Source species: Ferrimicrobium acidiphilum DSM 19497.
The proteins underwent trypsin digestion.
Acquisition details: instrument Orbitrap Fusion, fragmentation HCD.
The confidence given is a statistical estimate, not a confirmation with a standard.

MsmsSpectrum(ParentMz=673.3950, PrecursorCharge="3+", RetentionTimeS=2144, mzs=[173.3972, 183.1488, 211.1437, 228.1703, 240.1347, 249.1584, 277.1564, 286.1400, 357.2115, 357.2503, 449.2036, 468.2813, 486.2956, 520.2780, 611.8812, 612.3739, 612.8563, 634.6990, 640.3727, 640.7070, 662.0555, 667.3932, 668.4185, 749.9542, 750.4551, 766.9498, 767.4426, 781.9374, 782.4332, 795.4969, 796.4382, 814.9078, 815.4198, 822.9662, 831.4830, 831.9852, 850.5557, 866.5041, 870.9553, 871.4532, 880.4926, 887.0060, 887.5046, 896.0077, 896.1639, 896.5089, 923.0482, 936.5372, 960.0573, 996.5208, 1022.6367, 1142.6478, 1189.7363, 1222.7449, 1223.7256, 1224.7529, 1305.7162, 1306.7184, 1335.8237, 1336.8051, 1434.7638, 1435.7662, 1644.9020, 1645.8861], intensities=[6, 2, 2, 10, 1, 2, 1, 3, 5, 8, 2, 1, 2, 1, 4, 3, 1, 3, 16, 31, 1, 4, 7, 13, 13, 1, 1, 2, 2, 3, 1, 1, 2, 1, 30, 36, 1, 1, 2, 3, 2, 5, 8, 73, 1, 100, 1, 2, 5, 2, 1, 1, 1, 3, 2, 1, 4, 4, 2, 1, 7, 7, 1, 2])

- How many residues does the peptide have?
  Length: 17 residues.

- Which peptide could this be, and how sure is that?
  {"VKEYYLSLARPLVEPLK": "99%"}

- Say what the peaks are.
  357.2503 y3+ | 486.2956 y4+ | 795.4969 y7+ | 1022.6367 y9+ | 1222.7449 y11+ | 611.8812 y11++ | 1335.8237 y12+ | 668.4185 y12++ | 749.9542 y13++ | 896.0077 y15++ | 960.0573 y16++ | 640.3727 y16+++ | 228.1703 b2+ | 357.2115 b3+ | 520.2780 b4+ | 796.4382 b6+ | 766.9498 b13++ | 831.4830 b14++ | 936.5372 b16++ | 468.2813 y4-H2O+ | 887.0060 y15-H2O++ | 887.5046 y15-NH3++ | 211.1437 b2-NH3+ | 1644.9020 b14-NH3+ | 822.9662 b14-NH3++ | 667.3932 precursor-H2O+++ | 249.1584 internal YL-CO | 277.1564 internal YL | 640.7070 y16+++ isotope | 750.4551 y13++ isotope | 831.9852 b14++ isotope | 896.5089 y15++ isotope